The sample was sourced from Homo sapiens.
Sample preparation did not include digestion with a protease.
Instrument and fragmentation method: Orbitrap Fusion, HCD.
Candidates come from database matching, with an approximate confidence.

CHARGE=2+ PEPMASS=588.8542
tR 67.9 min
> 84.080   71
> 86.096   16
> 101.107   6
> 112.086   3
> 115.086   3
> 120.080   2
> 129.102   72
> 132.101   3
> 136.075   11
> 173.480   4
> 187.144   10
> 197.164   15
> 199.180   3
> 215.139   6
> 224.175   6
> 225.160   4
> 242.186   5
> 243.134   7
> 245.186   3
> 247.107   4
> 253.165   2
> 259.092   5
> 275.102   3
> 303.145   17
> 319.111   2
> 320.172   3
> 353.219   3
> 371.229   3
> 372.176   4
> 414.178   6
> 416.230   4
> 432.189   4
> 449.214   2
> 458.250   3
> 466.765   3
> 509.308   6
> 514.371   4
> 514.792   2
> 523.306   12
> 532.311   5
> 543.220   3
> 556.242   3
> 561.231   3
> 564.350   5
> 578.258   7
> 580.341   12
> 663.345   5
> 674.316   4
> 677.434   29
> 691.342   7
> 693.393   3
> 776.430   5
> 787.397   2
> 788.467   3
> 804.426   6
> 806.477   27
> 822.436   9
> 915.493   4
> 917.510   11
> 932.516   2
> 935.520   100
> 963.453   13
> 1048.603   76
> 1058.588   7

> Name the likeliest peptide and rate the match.
KLEEYRLLL, 0.99

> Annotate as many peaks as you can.
84.080 immonium K-NH3 | 86.096 immonium L/I | 101.107 a1 | 112.086 immonium R-NH3 | 132.101 y1 | 136.075 immonium Y | 215.139 internal LE-CO | 224.175 b2-H2O | 225.160 b2-NH3 | 242.186 b2 | 243.134 internal LE | 245.186 y2 | 259.092 internal EE | 320.172 internal YR | 353.219 b3-H2O | 371.229 b3 | 372.176 internal LEE | 449.214 internal EYR | 458.250 b7-NH3^2+ | 466.765 b7^2+ | 514.371 y4 | 514.792 b8-NH3^2+ | 523.306 b8^2+ | 578.258 internal EEYR | 580.341 parent-NH3^2+ | 677.434 y5 | 788.467 y6-H2O | 806.477 y6 | 915.493 b7-NH3 | 917.510 y7-H2O | 932.516 b7 | 935.520 y7 | 1048.603 y8

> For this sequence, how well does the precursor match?
Theory gives m/z 588.8530; the error is then +2.1 ppm.